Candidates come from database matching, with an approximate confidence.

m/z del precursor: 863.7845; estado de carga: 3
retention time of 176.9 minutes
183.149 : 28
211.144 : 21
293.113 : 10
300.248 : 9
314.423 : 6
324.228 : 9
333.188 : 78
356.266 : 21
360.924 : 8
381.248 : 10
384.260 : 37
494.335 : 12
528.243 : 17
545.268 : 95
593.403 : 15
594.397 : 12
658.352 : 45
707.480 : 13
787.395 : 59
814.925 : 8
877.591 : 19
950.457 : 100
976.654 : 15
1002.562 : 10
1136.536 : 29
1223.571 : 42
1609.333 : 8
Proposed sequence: KVGVPILGLVENM[+15.9949]SWYELPDGTR 0.99
Mods: oxidation on M13; Monoisotopic mass: 2588.3309 Da; Cleavages seen: 12 of 22; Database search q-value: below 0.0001; Organism: Chlorobaculum tepidum; Neutral mass: 2588.332 Da; Stretches of unproven order: K1-V4, P5-I6, G8-L9, E11-M13, P19-D20, G21-R23
Assigned peaks: 950.457 y8; 545.268 y5; 333.188 y3; 787.395 y7; 658.352 y6; 1223.571 y10; 384.260 b4; 1136.536 y9; 356.266 a4; 211.144 b2-17; 877.591 b9; 528.243 y5-17; 976.654 b10; 593.403 internal-PILGLV; 707.480 b7; 594.397 b6; 494.335 internal-PILGL; 381.248 internal-PILG; 293.113 internal-YE; 324.228 internal-PIL

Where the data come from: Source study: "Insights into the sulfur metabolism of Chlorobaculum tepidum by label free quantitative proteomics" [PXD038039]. The sample under study is from Chlorobaculum tepidum TLS. Sample conditions: material: whole cell lysate; time: 20 hours post incubation. Protein digestion was performed with trypsin. Fragment ions were generated by HCD.